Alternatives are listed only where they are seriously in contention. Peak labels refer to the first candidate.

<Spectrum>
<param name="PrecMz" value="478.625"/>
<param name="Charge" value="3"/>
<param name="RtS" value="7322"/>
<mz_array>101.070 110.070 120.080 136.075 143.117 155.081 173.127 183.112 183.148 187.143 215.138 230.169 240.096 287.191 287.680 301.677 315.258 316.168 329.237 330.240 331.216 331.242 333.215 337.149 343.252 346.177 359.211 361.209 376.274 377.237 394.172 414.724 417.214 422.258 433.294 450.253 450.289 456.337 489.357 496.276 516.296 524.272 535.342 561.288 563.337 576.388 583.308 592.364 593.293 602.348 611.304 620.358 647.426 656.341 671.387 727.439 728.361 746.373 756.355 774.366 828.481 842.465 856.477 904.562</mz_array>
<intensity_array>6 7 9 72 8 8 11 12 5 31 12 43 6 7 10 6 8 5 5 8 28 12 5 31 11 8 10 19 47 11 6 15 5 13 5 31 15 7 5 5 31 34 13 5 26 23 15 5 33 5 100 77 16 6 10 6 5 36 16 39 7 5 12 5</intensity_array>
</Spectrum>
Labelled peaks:
376.274: y1+
576.388: y3+
647.426: y4+
904.562: y7+
215.138: b2+
346.177: b3+
417.214: b4+
656.341: b7-H2O+
187.143: a2+
230.169: whole tag
Peptide: TLMALGSLAVTK[+229.1629]
Match probability: 90%
PTMs: a TMT 6/10/11-plex tag on K12 | Chemical formula: C61[13C]4H117N14[15N]O18S | Share of listed intensity explained: 18% | Bonds covered: 7 of 11 | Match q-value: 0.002 | Protein: Transgelin (TAGLN, A0ABI8ADB1) | Organism: Felis catus | Precursor neutral mass: 1432.853 Da | Order not shown by the fragments: T1-L2, G6-L8, V10-T11

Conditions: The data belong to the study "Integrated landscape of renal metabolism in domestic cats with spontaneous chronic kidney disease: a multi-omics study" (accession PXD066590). Derived from Felis catus. Enzyme: trypsin. Note that the instrument was Orbitrap Fusion Lumos.